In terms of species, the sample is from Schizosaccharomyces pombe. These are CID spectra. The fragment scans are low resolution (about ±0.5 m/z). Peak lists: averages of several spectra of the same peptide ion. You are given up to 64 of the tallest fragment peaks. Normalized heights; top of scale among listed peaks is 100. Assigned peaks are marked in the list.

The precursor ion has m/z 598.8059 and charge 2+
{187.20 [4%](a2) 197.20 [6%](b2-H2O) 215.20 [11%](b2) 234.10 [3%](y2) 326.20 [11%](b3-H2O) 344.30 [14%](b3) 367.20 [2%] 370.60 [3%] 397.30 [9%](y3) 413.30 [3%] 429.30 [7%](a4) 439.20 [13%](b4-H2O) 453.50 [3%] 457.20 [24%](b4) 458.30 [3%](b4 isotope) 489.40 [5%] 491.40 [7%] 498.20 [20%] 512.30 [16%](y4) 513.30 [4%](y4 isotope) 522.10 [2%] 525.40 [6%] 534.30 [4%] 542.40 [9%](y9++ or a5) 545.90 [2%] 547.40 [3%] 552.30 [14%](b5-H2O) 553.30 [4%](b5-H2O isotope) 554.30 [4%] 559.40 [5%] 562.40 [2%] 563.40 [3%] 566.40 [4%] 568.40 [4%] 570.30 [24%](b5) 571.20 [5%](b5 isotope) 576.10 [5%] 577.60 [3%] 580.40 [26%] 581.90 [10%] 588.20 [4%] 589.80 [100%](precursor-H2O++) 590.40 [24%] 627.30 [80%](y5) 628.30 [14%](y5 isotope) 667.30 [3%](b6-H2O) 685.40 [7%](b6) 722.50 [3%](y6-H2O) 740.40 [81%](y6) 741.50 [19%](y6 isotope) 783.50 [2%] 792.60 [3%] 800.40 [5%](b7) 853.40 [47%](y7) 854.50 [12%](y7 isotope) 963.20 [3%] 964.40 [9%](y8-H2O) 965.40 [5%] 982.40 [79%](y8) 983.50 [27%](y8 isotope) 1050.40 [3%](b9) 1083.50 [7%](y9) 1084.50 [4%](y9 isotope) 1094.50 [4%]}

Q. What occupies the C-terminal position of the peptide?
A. The residue is lysine (K).

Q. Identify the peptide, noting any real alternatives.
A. LTELIDDYSK [very strong, 99%]

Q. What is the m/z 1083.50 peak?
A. m/z 1083.50 represents y9, namely the last 9 residues (TELIDDYSK), charge 1+.

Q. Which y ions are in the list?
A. y2, y3, y4, y5, y6, y7, y8 and y9.

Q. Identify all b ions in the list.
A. b2, b3, b4, b5, b6, b7 and b9.

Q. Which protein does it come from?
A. Large ribosomal subunit protein mL53 (mrpl44, P62506), residues 81 to 90.